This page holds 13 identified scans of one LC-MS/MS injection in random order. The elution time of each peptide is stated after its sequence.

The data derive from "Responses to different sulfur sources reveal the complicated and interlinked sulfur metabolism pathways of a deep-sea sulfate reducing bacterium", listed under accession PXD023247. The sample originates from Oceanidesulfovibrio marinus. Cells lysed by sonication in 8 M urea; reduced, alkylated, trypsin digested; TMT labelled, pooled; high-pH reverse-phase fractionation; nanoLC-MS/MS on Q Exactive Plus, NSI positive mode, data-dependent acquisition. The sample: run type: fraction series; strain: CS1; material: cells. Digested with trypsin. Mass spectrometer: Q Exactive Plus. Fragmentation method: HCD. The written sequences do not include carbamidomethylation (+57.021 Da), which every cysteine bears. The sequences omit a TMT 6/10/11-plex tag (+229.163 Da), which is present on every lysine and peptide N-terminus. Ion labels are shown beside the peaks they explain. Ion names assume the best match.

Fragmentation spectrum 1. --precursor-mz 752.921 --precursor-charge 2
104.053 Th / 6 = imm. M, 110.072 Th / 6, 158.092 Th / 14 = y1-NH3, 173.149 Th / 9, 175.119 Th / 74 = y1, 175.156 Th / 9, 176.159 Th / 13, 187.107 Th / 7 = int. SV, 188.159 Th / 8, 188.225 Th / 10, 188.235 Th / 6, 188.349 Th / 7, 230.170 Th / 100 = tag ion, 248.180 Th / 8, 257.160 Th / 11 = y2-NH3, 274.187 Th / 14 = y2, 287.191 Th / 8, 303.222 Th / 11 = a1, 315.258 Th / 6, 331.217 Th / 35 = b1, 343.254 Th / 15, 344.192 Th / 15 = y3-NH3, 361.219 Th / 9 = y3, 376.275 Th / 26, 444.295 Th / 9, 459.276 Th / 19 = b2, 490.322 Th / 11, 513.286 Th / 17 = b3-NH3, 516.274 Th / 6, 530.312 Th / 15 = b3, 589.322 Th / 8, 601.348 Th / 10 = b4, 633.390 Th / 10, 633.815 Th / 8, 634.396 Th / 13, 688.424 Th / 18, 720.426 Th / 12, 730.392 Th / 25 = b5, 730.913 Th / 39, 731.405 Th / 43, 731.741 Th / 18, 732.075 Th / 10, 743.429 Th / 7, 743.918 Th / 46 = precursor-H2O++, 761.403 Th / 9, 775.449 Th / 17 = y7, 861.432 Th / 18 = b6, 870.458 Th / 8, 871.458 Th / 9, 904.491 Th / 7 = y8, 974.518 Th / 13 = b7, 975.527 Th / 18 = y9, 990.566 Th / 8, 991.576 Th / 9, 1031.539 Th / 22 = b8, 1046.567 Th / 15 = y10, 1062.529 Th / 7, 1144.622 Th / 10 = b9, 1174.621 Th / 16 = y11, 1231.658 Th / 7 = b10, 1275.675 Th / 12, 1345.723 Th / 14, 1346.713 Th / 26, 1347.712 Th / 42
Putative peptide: TQAAEMLGISVR
Probability: 99%
Retention time: 38.4 min

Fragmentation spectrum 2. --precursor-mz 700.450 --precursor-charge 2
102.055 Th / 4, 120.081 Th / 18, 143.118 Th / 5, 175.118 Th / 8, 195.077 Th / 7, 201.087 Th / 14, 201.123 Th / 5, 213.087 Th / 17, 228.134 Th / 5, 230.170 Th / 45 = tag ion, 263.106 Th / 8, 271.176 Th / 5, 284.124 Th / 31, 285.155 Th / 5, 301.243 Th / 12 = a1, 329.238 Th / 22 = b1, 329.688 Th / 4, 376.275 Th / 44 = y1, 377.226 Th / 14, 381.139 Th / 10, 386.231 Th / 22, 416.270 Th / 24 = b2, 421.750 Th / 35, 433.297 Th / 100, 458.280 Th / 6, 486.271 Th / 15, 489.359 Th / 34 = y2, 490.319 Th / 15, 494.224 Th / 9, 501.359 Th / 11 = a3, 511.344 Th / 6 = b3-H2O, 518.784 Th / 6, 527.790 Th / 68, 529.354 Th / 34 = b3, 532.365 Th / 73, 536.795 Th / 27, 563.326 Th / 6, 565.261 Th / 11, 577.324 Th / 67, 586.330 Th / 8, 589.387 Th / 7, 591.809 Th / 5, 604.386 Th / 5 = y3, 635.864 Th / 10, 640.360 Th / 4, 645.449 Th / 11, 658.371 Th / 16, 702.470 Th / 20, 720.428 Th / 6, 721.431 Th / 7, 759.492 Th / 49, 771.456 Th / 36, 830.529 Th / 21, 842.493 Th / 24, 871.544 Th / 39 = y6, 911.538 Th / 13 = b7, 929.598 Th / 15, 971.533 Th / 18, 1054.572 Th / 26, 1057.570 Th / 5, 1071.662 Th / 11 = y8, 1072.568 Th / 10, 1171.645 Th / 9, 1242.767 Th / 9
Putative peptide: VSLPGLDLK
Probability: 99%
Further peaks fit a co-eluting peptide: LGGNSLAETVVAGGIVGK, 3+, precursor 700.75. Ions: 433.30 = y2, 532.37 = y3, 645.45 = y4, 658.37 = b5, 702.47 = y5, 759.49 = y6, 771.46 = b6, 830.53 = y7, 842.49 = b7, 929.60 = y8, 971.53 = b8, 1171.65 = b10
Retention time: 49.3 min

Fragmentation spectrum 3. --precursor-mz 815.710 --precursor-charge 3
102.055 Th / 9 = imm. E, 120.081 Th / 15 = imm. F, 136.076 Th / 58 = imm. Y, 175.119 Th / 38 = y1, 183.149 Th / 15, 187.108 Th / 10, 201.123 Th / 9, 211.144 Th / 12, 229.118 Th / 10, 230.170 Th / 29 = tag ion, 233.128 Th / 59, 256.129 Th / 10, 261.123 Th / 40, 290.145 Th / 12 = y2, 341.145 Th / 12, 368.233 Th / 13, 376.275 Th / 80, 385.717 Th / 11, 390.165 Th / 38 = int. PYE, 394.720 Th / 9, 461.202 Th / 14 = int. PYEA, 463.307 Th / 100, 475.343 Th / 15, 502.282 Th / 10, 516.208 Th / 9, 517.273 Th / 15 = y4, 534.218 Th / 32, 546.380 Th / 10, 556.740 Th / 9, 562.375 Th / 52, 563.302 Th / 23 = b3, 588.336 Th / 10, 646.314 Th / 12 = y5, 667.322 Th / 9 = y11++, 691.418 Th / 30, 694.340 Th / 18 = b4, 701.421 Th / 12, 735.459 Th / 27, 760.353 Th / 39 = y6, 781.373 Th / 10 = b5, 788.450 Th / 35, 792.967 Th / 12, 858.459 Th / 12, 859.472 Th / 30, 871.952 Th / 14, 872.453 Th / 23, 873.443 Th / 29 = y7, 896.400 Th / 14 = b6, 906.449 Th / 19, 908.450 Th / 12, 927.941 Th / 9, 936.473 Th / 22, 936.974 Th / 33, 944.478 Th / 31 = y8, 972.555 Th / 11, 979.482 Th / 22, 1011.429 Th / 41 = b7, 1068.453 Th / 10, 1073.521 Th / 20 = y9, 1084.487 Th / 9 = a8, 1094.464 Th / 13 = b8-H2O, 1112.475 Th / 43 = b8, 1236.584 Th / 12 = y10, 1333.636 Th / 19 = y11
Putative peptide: FGEMSDDTPYEALNENLDR
Probability: 99%
Retention time: 44.4 min

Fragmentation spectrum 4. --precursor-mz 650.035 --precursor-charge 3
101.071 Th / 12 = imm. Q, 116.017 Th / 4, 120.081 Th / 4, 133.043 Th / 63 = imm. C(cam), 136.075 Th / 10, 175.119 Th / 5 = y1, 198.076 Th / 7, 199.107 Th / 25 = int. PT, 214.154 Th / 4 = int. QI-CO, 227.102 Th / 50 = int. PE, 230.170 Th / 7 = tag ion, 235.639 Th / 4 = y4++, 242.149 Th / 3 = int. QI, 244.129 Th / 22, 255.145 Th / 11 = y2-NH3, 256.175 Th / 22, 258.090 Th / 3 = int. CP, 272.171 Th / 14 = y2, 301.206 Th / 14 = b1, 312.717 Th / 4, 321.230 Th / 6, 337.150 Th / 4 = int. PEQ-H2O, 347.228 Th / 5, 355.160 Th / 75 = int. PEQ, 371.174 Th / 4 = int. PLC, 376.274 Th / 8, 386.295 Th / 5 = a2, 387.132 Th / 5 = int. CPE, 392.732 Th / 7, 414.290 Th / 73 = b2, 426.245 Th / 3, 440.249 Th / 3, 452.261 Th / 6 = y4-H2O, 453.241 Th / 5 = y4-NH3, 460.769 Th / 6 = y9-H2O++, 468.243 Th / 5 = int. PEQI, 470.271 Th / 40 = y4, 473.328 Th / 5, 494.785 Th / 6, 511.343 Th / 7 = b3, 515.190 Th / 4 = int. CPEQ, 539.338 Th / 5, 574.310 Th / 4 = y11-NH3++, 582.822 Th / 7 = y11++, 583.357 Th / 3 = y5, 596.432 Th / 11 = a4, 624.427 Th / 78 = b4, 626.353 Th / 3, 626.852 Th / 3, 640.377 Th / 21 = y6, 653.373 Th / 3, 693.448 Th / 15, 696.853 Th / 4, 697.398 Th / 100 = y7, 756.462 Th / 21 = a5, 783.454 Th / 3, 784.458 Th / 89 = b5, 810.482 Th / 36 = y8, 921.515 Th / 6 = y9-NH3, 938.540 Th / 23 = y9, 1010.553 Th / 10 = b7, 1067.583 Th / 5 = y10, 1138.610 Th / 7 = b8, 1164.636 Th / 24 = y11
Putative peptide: ALPLCPEQIGGLPTPR
Probability: 99%
Retention time: 48.0 min

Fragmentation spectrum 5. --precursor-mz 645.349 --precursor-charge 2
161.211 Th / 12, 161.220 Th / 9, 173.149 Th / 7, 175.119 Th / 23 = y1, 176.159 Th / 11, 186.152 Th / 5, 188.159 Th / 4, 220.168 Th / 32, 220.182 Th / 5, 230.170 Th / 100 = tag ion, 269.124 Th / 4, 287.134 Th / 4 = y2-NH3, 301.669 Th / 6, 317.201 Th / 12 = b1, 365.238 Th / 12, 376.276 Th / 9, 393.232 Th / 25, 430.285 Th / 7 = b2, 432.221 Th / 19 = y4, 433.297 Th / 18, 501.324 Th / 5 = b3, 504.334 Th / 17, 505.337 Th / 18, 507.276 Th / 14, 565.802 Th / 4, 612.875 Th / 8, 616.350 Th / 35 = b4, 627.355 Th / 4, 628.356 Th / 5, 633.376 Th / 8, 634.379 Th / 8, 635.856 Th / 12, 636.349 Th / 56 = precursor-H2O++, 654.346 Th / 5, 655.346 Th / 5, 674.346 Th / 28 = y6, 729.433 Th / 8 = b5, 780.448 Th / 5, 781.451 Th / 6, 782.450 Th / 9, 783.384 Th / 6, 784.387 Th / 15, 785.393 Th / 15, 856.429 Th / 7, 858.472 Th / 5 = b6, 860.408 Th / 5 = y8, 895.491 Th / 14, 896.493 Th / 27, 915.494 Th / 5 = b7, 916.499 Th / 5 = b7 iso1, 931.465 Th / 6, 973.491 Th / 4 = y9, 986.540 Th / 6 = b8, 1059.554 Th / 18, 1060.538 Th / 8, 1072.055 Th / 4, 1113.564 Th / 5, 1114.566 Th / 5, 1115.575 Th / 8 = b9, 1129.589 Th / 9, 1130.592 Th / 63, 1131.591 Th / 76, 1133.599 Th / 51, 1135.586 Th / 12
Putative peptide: SIADLEGAER
Probability: 99%
Retention time: 27.4 min

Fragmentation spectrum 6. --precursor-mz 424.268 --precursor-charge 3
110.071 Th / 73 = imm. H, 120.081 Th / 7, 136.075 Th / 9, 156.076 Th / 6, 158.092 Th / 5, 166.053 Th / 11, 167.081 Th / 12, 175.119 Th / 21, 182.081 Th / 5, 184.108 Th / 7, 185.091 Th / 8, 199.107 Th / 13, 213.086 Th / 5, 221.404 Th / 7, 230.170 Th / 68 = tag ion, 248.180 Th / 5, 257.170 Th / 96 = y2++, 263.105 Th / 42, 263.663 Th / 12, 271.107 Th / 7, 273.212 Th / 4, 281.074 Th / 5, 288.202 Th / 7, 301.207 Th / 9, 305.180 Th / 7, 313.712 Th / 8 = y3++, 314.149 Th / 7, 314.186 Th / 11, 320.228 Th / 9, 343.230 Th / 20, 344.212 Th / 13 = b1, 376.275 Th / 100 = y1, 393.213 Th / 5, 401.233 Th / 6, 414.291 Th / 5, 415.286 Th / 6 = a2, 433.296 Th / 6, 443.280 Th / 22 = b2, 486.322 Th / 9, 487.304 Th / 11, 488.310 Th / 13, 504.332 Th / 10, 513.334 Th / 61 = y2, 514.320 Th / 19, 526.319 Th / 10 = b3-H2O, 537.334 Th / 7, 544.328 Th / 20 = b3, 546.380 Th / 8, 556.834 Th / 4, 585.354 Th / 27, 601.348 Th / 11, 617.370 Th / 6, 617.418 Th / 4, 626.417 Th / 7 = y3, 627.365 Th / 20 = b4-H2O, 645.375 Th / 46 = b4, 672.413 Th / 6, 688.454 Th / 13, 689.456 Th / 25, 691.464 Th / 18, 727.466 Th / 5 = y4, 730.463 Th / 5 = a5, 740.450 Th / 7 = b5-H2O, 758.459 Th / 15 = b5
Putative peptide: NVTTLHK
Probability: 99%
Retention time: 18.5 min

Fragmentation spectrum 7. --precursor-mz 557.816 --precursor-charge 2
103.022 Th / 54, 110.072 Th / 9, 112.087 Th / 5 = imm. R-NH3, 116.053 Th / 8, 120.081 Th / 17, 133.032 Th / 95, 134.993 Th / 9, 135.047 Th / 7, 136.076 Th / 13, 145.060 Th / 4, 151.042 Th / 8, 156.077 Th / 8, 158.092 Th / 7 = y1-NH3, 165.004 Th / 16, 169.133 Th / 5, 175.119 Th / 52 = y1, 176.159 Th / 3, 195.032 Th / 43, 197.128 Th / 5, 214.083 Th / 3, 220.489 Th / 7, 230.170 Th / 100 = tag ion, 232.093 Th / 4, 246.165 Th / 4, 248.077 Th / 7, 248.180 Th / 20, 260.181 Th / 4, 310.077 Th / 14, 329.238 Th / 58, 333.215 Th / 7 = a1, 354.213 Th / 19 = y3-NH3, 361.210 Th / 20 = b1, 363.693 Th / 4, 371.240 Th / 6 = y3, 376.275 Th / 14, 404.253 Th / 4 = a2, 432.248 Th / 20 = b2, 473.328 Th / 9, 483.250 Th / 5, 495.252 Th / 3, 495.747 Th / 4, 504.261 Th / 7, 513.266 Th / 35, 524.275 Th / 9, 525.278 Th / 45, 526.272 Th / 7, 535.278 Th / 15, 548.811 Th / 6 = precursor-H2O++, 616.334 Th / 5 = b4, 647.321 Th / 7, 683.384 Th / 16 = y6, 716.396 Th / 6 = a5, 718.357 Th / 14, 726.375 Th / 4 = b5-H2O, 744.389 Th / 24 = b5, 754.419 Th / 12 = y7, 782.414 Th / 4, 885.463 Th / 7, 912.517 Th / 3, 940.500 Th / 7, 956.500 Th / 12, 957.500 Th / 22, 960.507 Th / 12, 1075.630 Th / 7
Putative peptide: MAPSQPVR
Probability: 99%
Retention time: 15.4 min

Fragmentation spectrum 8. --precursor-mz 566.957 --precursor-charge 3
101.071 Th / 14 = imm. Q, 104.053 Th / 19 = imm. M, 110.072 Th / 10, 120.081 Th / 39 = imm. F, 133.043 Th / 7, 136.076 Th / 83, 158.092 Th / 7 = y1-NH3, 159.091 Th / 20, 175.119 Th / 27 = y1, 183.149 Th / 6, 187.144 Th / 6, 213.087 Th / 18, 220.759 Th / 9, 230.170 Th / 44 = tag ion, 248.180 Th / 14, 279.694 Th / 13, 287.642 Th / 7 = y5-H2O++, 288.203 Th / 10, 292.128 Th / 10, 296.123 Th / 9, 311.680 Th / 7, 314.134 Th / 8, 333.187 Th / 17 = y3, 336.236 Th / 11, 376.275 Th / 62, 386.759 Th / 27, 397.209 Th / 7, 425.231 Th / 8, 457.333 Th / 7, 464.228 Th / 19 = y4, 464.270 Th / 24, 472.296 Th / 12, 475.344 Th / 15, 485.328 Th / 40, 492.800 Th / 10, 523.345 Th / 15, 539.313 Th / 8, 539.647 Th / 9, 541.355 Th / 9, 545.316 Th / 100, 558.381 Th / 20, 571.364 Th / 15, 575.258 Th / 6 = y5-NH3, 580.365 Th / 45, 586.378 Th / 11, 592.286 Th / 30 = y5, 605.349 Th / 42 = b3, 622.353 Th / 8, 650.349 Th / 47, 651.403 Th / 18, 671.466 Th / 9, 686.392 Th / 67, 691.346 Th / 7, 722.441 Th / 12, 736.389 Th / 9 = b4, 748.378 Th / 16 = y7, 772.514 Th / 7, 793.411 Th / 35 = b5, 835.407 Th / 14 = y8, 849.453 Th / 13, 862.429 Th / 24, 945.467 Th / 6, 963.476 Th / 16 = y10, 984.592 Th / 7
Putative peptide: FLDMGASGVQMGTR
Probability: 99%
Retention time: 42.6 min

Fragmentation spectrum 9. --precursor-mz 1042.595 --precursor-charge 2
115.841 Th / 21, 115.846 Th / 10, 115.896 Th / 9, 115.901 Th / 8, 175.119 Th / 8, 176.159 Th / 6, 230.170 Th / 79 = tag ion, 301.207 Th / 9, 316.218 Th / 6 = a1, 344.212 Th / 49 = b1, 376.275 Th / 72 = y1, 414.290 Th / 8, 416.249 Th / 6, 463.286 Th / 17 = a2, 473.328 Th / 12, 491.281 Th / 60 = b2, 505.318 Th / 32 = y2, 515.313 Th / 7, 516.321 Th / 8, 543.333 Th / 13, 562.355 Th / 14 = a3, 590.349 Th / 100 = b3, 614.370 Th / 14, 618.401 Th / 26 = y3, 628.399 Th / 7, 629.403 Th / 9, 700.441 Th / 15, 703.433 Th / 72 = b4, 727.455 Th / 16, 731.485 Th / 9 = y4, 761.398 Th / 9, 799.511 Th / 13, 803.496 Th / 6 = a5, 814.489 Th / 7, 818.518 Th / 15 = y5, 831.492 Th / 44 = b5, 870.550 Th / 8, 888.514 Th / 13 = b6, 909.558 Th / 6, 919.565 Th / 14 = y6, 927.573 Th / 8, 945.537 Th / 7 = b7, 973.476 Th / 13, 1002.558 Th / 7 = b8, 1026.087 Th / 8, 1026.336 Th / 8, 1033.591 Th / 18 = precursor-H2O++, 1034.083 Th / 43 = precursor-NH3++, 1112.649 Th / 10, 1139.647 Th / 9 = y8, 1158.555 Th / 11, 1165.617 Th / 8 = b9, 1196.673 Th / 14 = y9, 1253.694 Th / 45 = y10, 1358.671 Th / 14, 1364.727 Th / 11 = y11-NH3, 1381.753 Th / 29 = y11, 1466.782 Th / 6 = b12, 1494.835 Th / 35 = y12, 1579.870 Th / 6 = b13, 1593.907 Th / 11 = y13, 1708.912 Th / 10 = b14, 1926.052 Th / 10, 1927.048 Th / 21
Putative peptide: NFVIQGGGYTSLLEK
Probability: 99%
Retention time: 49.6 min

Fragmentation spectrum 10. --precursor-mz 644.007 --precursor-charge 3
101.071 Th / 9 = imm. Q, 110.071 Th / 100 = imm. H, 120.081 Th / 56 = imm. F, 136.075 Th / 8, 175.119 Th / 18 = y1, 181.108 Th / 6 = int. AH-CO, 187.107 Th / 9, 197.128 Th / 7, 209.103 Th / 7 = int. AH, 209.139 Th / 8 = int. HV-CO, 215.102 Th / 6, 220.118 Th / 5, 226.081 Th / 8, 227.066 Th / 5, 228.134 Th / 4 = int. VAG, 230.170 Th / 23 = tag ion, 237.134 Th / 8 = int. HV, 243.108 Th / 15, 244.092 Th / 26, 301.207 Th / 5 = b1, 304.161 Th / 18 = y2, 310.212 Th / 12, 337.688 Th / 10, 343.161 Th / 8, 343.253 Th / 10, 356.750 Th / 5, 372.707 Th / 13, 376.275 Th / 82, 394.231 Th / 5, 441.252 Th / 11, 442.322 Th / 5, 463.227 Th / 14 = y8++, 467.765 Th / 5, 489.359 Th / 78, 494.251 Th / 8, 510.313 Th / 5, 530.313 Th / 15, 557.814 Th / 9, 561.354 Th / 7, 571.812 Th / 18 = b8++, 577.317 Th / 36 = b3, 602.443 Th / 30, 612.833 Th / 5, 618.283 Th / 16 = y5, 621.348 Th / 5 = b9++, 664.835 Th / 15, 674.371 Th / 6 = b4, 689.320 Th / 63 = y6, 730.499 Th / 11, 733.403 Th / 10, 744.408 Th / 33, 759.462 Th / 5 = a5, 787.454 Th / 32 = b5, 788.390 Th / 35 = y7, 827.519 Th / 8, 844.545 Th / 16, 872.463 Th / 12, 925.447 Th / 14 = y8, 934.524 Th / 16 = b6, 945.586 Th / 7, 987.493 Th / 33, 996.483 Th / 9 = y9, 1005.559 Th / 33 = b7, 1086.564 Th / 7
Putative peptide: AFEPLFAHVAGQEER
Probability: 99%
Further peaks fit a co-eluting peptide: GSGVDVQDVNQLIK, 3+, precursor 644.04. Ions: 376.28 = y1, 489.36 = y2, 530.31 = b4, 602.44 = y3, 730.50 = y4, 744.41 = b6, 844.55 = y5, 872.46 = b7, 987.49 = b8, 1086.56 = b9
Retention time: 41.2 min

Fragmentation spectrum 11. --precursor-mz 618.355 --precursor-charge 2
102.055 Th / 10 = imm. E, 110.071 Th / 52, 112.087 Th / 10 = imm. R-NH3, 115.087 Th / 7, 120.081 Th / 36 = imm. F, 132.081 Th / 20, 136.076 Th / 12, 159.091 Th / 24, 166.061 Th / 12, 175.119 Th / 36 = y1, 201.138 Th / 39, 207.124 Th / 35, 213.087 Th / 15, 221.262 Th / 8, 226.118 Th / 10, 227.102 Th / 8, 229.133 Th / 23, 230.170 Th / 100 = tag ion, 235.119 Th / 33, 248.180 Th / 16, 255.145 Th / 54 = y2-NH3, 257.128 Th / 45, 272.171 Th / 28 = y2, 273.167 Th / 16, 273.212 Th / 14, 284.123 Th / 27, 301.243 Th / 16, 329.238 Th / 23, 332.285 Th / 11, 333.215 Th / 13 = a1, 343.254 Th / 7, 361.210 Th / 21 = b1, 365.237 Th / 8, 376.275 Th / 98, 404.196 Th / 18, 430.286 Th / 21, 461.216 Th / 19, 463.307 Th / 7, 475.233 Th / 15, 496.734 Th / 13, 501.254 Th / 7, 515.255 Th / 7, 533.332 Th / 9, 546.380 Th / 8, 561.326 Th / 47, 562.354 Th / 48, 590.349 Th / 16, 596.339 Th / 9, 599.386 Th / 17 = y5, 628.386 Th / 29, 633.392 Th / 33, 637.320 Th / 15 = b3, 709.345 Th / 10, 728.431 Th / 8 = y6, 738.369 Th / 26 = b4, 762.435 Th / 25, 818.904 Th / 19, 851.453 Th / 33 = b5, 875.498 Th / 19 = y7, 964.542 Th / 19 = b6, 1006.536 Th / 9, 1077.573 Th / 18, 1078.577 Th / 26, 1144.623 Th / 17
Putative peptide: MFETIIPR
Probability: 99%
Retention time: 45.3 min

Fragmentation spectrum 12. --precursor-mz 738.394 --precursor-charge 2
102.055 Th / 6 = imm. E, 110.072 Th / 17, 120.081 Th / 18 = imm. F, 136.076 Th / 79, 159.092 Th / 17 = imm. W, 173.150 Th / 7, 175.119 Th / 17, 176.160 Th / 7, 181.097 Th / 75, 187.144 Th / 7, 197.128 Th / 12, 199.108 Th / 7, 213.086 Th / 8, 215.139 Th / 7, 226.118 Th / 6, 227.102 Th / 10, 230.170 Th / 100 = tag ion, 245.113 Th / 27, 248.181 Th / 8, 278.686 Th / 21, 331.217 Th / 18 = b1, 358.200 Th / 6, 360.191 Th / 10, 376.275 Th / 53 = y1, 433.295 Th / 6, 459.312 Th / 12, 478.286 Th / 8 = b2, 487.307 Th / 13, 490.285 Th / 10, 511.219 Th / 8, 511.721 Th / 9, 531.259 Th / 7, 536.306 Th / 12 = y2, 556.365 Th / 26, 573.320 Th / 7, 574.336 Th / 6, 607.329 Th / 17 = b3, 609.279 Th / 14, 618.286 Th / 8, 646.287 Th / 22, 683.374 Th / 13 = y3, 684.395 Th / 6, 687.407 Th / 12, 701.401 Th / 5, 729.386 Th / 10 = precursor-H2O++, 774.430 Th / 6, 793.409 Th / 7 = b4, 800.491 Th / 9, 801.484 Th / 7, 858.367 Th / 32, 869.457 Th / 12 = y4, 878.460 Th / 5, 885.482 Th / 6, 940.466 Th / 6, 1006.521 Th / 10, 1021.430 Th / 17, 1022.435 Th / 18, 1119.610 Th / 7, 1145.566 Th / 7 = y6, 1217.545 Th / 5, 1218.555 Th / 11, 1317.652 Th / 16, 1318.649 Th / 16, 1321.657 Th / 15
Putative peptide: TFEWFCK
Probability: 99%
Retention time: 47.2 min

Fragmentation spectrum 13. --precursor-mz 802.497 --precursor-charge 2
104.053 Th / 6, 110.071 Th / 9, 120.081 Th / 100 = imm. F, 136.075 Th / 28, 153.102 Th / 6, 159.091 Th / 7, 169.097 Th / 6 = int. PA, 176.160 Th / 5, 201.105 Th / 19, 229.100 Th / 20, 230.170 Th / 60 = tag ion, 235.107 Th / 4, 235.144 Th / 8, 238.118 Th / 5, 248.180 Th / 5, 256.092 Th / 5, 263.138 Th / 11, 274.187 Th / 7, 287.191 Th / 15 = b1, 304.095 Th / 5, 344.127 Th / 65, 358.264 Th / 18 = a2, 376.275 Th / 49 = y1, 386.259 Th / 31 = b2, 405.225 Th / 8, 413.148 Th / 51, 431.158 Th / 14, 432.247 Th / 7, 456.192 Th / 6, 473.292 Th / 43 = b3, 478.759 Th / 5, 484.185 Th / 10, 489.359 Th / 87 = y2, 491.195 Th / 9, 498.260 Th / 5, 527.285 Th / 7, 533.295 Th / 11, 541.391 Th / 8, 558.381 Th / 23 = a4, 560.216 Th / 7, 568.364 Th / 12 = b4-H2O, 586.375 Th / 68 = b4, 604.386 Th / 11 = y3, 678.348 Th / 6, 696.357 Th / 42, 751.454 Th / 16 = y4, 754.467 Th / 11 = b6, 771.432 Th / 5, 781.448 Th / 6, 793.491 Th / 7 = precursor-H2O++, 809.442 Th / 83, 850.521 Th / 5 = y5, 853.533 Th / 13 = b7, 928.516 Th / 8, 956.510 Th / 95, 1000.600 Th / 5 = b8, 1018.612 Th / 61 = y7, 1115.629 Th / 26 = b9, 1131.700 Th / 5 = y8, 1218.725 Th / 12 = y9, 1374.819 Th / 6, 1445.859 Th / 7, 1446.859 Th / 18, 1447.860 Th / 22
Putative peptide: GVSLPAVFDLK
Probability: 99%
Retention time: 55.5 min